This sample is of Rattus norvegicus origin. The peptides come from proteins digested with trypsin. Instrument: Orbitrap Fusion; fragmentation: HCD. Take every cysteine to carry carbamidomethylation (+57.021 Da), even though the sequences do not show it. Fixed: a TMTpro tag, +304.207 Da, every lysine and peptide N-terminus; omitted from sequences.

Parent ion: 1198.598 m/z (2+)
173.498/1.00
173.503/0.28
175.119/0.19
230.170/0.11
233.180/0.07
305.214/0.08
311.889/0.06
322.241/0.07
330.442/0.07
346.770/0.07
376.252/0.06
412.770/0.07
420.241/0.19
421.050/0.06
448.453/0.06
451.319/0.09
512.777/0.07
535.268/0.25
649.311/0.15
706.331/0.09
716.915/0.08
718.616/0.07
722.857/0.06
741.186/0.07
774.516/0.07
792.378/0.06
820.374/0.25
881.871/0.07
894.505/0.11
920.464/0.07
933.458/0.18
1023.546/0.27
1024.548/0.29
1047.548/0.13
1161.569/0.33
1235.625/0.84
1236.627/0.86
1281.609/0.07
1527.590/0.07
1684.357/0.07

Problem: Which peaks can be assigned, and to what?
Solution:
y1	175.119
y8	894.505
y9	1023.546
y11	1235.625
b1	420.241
b2	535.268
b3	649.311
b4	706.331
b5	820.374
b6	933.458
b8	1161.569
a5	792.378
tag ion	305.214
y9 13C	1024.548
y11 13C	1236.627

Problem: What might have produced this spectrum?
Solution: DDNGNILDPDETSTVALFR
Assignment confidence: firm, 99%
Not ruled out: nothing close

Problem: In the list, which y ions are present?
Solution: y1, y8, y9 and y11.

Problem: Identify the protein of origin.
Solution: Dedicator of cytokinesis 5 (Dock5, A0A8I5ZK89), residues 167 to 185; it is shared, with other genes numbering 1.

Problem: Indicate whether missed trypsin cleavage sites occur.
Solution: There are none.

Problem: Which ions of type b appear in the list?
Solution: b1, b2, b3, b4, b5, b6 and b8.